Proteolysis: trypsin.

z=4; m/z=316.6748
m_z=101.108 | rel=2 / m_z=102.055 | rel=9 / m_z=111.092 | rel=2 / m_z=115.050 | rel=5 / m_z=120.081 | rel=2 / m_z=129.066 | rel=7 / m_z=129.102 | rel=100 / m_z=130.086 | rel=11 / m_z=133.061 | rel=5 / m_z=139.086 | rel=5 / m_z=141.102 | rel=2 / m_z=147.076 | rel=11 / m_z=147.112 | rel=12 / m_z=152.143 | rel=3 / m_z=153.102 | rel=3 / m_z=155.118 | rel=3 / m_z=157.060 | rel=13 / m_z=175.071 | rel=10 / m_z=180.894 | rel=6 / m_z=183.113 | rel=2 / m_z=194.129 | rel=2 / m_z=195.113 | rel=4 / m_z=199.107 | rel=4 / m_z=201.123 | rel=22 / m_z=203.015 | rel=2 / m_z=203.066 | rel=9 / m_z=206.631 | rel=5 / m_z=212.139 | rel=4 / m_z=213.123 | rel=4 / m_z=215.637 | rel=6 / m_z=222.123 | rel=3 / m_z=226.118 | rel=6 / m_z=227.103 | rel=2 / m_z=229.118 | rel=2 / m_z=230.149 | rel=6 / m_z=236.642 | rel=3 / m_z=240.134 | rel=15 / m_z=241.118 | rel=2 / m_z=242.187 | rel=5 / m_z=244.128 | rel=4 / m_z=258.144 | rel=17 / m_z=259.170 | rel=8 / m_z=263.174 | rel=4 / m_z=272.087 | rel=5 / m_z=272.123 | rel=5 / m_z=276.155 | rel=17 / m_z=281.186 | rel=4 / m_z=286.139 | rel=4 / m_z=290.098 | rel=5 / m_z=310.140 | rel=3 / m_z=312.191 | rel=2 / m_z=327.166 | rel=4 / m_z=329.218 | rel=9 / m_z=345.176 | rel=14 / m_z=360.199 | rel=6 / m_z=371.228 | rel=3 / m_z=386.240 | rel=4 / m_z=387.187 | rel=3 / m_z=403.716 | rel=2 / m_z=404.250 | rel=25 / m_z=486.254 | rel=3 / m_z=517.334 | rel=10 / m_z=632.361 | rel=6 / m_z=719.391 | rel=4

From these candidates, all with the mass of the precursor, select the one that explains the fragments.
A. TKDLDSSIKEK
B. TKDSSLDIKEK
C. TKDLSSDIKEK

Selected: C, TKDLSSDIKEK.

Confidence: 0.99
Fragment annotation: 129.102 -> y1-18, 404.250 -> y3, 276.155 -> y2, 258.144 -> y2-18, 345.176 -> b3, 147.112 -> y1, 130.086 -> y1-17, 517.334 -> y4, 102.055 -> E immonium, 259.170 -> y4^2, 632.361 -> y5, 230.149 -> b2, 360.199 -> y6^2, 272.087 -> internal-SSD-18, 290.098 -> internal-SSD, 327.166 -> b3-18, 212.139 -> b2-18, 386.240 -> y3-18, 213.123 -> b2-17, 719.391 -> y6, 486.254 -> b9-17^2, 371.228 -> internal-IKE, 403.716 -> y7^2, 101.108 -> K immonium